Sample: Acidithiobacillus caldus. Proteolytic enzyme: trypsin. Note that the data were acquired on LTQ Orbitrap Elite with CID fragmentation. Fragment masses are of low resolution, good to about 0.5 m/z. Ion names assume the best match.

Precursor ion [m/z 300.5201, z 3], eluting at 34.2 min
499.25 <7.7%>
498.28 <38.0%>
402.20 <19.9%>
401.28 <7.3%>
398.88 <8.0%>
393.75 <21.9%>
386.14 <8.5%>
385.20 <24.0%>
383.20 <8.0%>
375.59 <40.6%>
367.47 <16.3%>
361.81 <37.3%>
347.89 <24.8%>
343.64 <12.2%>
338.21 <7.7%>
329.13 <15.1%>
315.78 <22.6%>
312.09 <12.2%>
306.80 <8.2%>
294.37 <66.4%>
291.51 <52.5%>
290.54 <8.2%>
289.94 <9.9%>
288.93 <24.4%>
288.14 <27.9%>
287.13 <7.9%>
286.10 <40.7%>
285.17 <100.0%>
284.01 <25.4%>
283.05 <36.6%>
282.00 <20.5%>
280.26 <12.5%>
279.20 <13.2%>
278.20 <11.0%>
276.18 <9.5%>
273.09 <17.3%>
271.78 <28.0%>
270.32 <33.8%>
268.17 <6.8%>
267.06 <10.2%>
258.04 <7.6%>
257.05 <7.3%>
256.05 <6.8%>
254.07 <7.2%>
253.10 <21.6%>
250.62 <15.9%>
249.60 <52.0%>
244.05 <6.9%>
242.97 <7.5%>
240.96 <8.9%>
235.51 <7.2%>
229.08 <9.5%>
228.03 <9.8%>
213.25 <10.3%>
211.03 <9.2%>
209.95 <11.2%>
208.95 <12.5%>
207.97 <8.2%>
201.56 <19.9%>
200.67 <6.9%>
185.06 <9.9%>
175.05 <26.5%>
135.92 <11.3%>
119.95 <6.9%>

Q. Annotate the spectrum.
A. 175.05 y1+, 402.20 y3+, 315.78 y5++, 393.75 y6++, 270.32 b2+, 383.20 b3+, 498.28 b4+, 249.60 b4++, 285.17 y2-H2O+

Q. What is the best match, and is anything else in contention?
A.
#1 LRLDVQR - 95%